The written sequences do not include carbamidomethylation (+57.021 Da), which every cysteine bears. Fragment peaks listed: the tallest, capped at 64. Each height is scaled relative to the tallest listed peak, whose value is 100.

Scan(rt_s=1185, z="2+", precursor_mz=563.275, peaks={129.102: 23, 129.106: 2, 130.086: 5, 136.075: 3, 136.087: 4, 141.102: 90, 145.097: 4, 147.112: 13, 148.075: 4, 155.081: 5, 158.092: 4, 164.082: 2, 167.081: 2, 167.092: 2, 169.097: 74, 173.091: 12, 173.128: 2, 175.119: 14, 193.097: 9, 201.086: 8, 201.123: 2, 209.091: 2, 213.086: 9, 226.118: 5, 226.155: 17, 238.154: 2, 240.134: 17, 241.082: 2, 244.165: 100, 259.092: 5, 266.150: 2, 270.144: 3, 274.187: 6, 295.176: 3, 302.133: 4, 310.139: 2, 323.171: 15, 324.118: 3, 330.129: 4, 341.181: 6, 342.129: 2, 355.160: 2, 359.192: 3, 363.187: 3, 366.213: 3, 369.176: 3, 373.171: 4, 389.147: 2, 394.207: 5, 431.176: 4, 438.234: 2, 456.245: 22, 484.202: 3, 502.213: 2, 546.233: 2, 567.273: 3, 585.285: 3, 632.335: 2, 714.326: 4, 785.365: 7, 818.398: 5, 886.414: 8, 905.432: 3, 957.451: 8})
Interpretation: [Delta:H(2)C(2)]-AAATAEEPDPK (highly likely)
Modifications: an acetaldehyde adduct on the N-terminus
Theoretical neutral mass: 1124.5350 Da
Share of listed intensity explained: 83%
Bonds covered: 9 of 10
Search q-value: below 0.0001
Source protein: Nucleosome assembly protein 1-like 4 (NAP1L4, Q99733)
Position in protein: 147-157
Measured neutral mass: 1124.535 Da
Order taken from the database: A1-A2
Fragment assignments: y(1)-H2O+ at 129.102, y(1)-NH3+ at 130.086, a(2)+ at 141.102, int AT-CO at 145.097, y(1)+ at 147.112, int AT-H2O at 155.081, b(2)+ at 169.097, int AT at 173.091, int AE at 201.086, int PD at 213.086, y(2)-H2O+ at 226.155, b(3)+ at 240.134, int EE-H2O at 241.082, y(2)+ at 244.165, int EE at 259.092, int TAE at 302.133, int PDP at 310.139, b(4)-H2O+ at 323.171, int EPD-H2O at 324.118, int AEE at 330.129, b(4)+ at 341.181, int EPD at 342.129, y(3)+ at 359.192, int ATAE at 373.171, b(5)-H2O+ at 394.207, int TAEE at 431.176, y(4)-H2O+ at 438.234, y(4)+ at 456.245, y(5)-H2O+ at 567.273, y(5)+ at 585.285, y(6)+ at 714.326, y(7)+ at 785.365, y(8)+ at 886.414, y(9)+ at 957.451

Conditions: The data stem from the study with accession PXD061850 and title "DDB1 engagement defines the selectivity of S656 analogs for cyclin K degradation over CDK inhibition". The sample under study is from Homo sapiens. Conditions of this sample: strain: OCI-AML5; material: cells. Enzymatic digestion was performed using trypsin. MS/MS on Q Exactive HF, fragmentation by HCD.